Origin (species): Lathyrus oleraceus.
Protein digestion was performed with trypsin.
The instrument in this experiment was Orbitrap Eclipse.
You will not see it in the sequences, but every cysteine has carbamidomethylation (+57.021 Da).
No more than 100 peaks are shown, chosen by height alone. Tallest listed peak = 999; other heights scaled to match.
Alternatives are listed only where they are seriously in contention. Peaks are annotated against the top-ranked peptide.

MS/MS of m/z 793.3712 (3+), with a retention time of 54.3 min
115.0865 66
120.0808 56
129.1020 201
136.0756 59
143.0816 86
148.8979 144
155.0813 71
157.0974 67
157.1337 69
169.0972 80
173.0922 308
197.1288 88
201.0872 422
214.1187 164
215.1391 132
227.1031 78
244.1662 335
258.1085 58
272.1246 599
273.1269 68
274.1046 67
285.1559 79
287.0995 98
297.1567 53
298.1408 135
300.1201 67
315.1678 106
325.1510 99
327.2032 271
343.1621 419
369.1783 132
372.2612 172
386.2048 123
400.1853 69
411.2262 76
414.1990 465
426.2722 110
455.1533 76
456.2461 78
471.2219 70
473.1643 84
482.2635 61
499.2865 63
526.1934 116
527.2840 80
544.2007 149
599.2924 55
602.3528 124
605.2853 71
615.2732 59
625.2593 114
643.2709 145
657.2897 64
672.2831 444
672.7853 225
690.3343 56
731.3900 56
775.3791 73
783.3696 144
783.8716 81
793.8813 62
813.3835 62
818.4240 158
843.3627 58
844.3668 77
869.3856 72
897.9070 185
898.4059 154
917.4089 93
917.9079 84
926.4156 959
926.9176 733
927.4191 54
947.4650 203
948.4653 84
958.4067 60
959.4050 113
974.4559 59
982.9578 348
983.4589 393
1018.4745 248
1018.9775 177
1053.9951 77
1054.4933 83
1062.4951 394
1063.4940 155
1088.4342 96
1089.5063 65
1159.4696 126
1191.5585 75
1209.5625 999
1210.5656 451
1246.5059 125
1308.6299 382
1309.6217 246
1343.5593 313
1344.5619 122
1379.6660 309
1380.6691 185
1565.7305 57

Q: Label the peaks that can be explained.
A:
- 244.1662: y2
- 372.2612: y3
- 602.3528: y5
- 731.3900: y6
- 818.4240: y7
- 947.4650: y8
- 1062.4951: y9
- 1209.5625: y10
- 605.2853: y10^2
- 1308.6299: y11
- 1379.6660: y12
- 690.3343: y12^2
- 1565.7305: y14
- 783.3696: y14^2
- 869.3856: y16^2
- 897.9070: y17^2
- 926.4156: y18^2
- 982.9578: y19^2
- 1018.4745: y20^2
- 1053.9951: y21^2
- 1089.5063: y22^2
- 201.0872: b2
- 272.1246: b3
- 343.1621: b4
- 414.1990: b5
- 527.2840: b6
- 813.3835: b10
- 129.1020: y1-18
- 1191.5585: y10-18
- 917.4089: y18-18^2
- 974.4559: y19-17^2
- 325.1510: b4-18
- 173.0922: a2
- 315.1678: a4
- 386.2048: a5
- 499.2865: a6
- 115.0865: internal AA-28
- 143.0816: internal AA
- 214.1187: internal AAA
- 258.1085: internal GEA
- 285.1559: internal IGGG
- 287.0995: internal GGGD
- 327.2032: internal AAAI
- 456.2461: internal TEKP
- 120.0808: imm(F)
- 273.1269: b3 isotope
- 783.8716: y14^2 isotope
- 898.4059: y17^2 isotope
- 917.9079: y18-18^2 isotope
- 926.9176: y18^2 isotope
- 927.4191: y18^2 2nd isotope
- 948.4653: y8 isotope
- 983.4589: y19^2 isotope
- 1018.9775: y20^2 isotope
- 1054.4933: y21^2 isotope
- 1063.4940: y9 isotope
- 1210.5656: y10 isotope
- 1380.6691: y12 isotope

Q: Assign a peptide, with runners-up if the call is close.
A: AEAAAIGGGDGEAVFDESETEKPK (confidence 99%)

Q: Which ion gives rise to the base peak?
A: mz=1209.5625; ion=y10; description=the last 10 residues (FDESETEKPK), charge 1+

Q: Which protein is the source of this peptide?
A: ADP,ATP carrier protein (KIW84_058264, A0A9D5AM61, Pisum sativum), residues 75 to 98.

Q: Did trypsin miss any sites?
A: There are none.

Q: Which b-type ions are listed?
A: b2, b3, b4, b5, b6 and b10.